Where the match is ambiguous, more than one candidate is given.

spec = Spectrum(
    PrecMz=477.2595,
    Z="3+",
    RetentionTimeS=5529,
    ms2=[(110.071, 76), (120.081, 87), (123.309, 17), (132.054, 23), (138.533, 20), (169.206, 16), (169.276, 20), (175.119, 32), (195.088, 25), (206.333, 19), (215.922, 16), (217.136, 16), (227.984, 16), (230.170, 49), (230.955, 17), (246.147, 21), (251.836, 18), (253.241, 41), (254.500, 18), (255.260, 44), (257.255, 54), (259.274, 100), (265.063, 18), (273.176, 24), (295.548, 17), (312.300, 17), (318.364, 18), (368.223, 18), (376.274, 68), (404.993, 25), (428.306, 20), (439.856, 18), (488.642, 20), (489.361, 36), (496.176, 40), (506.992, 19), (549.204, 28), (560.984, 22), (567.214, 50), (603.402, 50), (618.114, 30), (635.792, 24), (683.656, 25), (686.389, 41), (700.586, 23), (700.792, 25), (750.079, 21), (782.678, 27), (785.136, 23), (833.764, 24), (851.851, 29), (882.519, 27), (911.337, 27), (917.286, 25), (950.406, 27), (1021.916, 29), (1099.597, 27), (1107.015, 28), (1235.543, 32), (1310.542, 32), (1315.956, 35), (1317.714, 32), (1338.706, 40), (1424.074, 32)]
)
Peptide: HGGEDAFINIK(tmt) [99%]
PTMs: a TMT 6/10/11-plex tag on K11; Elemental formula: C61[13C]4H101N16[15N]O19; Precursor mass error: +0.2 ppm; Cleavages seen: 6 of 10; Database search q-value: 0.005; Source protein: Uncharacterized protein (MGAL_10B018108, A0A8B6ES13); Position in protein: 230-240; Protein's organism: Mytilus galloprovincialis; Measured neutral mass: 1428.757 Da
Explained peaks: 376.274 [y1], 489.361 [y2], 603.402 [y3], 195.088 [b2], 496.176 [b5], 567.214 [b6], 549.204 [b6-18], 110.071 [imm. H], 120.081 [imm. F], 230.170 [whole tag]

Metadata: Biological source: Mytilus galloprovincialis. Digest: trypsin. Recorded on LTQ Orbitrap Elite.